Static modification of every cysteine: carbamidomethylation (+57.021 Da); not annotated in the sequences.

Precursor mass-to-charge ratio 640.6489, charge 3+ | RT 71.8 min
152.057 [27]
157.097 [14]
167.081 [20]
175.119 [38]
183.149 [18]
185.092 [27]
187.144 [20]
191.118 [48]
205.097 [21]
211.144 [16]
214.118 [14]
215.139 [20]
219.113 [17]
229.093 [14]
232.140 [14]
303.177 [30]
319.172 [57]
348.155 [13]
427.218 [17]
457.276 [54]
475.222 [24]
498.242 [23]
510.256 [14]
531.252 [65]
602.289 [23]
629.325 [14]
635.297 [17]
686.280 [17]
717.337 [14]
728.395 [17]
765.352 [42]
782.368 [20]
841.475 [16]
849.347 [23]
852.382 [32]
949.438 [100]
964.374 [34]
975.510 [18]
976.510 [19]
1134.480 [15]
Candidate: LTSAPSIETAPSYAPDGSR
Match probability: 90%
Modifications: none; Matched intensity: 50%; Bonds covered: 8 of 18; Protein: Tol-Pal system protein TolB (tolB, Q5LNU4); Location: 289-307; Protein's organism: Ruegeria pomeroyi; Neutral mass: 1918.925 Da
Identified fragments:
152.057 [27] "?"
157.097 [14] "PS-CO internal"
167.081 [20] "PS-H2O internal"
175.119 [38] "y_1"
183.149 [18] "?"
185.092 [27] "PS internal"
187.144 [20] "a_2"
191.118 [48] "?"
205.097 [21] "?"
211.144 [16] "?"
214.118 [14] "?"
215.139 [20] "b_2"
219.113 [17] "?"
229.093 [14] "?"
232.140 [14] "?"
303.177 [30] "?"
319.172 [57] "y_3"
348.155 [13] "PSY internal"
427.218 [17] "PSIE internal"
457.276 [54] "?"
475.222 [24] "y_9^2+"
498.242 [23] "?"
510.256 [14] "?"
531.252 [65] "y_5"
602.289 [23] "y_6"
629.325 [14] "?"
635.297 [17] "?"
686.280 [17] "?"
717.337 [14] "y_14-NH3^2+"
728.395 [17] "?"
765.352 [42] "y_7"
782.368 [20] "?"
841.475 [16] "?"
849.347 [23] "?"
852.382 [32] "y_8"
949.438 [100] "y_9"
964.374 [34] "?"
975.510 [18] "?"
976.510 [19] "?"
1134.480 [15] "?"
Probable co-eluting peptide: NNPLLVGDPGVGK (2+), giving b_2 229.093, y_5 457.276, y_7 629.325, y_8 728.395, y_9 841.475

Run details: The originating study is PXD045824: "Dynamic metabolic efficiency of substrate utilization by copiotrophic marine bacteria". Species in the dataset: Alteromonas macleodii and Ruegeria pomeroyi DSS-3. Conditions of this sample: strain: DSS-3; material: cells; medium: glucose + acetate. The protease here was trypsin. Measured on Orbitrap Fusion.